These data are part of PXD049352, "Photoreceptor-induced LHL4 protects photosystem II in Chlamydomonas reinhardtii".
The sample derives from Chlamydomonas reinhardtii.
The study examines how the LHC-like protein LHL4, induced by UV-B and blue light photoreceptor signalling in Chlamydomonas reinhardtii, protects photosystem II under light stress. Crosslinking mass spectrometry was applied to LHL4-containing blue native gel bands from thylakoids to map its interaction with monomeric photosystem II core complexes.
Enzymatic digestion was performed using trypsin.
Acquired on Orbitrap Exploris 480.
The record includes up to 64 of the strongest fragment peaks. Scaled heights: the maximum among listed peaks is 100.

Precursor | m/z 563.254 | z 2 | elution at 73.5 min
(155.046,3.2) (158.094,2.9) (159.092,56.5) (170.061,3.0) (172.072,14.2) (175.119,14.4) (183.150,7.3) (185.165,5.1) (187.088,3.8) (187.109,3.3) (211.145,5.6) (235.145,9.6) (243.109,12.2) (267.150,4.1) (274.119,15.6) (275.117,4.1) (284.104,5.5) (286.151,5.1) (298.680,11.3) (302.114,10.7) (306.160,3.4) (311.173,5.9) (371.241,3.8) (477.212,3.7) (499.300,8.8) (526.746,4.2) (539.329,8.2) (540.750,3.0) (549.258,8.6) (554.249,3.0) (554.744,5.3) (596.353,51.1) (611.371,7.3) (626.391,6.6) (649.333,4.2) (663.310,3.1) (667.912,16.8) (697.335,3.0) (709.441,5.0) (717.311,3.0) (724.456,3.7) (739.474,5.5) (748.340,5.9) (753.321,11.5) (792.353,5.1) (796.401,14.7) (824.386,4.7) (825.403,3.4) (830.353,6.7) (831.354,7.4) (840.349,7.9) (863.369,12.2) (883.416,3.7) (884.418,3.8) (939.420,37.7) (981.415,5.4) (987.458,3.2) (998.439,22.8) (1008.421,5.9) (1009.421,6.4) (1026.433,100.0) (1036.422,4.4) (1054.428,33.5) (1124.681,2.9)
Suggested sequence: VYDWFEE[Dehydrated]R [medium, 80%] / VYDWFE[Dehydrated]ER [very low, 10%]
Protein match: Cytochrome b6 (petB, Q00471)
Location: 4-11
Protein's organism: Chlamydomonas reinhardtii
Ions assigned (first sequence): {"1026.433": "y7", "159.092": "imm. W", "175.119": "y1", "863.369": "y6", "235.145": "a2", "840.349": "b6", "1009.421": "y7-H2O M+1", "1008.421": "y7-H2O", "748.340": "y5", "554.744": "precursor-NH3++", "286.151": "y2", "554.249": "precursor-H2O++", "158.094": "y1-NH3"}